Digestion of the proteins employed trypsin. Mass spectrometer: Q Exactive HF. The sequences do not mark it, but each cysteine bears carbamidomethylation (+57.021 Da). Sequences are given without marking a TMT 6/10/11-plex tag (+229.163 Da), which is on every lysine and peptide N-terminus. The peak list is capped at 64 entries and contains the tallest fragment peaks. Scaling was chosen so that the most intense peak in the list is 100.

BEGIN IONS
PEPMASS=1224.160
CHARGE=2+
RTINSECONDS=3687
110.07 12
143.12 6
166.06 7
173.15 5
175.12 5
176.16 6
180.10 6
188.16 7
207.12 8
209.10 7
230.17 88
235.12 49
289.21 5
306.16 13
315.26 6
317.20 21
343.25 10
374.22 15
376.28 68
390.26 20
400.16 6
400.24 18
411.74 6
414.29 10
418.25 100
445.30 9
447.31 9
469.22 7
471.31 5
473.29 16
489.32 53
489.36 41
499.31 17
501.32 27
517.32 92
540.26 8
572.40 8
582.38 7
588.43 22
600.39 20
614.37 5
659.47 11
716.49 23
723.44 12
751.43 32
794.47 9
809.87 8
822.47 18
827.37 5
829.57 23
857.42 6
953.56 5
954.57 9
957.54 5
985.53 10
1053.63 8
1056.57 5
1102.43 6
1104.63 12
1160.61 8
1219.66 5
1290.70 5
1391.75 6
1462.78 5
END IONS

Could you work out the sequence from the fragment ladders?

The 2+ precursor ion, m/z 1224.160, has neutral mass 2446.305 Da.

For the y series, read from the C-terminus and start from water plus a proton (19.018):
y1 376.28: +357.26 = K(+229.16)
y2 489.36: +113.08 = L/I
y3 588.43: +99.07 = V
y4 659.47: +71.04 = A
y5 716.49: +57.02 = G
y6 829.57: +113.08 = L/I
y8 1104.63: +275.06 = a mass that would fit C(+57.02) + D
y9 1219.66: +115.03 = D
y10 1290.70: +71.04 = A
y11 1391.75: +101.05 = T
y12 1462.78: +71.03 = A
Going from the last y ion to the whole peptide (MH+): 984.53 = an open gap

The b ladder begins at 1.007 (a proton) and is read from the N-terminus:
b1 317.20: +316.19 = S with the terminal +229.16
b2 418.25: +101.05 = T
b3 517.32: +99.07 = V
b4 614.37: +97.05 = P
b5 751.43: +137.06 = H
b6 822.47: +71.04 = A
b7 985.53: +163.06 = Y
b8 1056.57: +71.04 = A

So far the sequence reads STVPHAYATAD<275.06>LGAVLK, with masses in place of the unread parts. L = Leu or Ile.

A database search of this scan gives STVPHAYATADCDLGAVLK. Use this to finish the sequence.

- C[+57.0215]D: calculated 275.058, observed 275.06
The whole peptide comes to 2446.293 Da, against 2446.305 measured.

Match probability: 99%
Assigned peaks:
376.28	y1
489.36	y2
588.43	y3
659.47	y4
716.49	y5
829.57	y6
1104.63	y8
1219.66	y9
1290.70	y10
1391.75	y11
1462.78	y12
317.20	b1
418.25	b2
517.32	b3
614.37	b4
751.43	b5
822.47	b6
985.53	b7
1056.57	b8
809.87	b13++
400.24	b2-H2O
499.31	b3-H2O
289.21	a1
390.26	a2
489.32	a3
723.44	a5
794.47	a6
957.54	a7
207.12	int PH-CO
209.10	int HA
235.12	int PH
306.16	int PHA
469.22	int PHAY
540.26	int PHAYA
110.07	immonium H
230.17	cleaved tag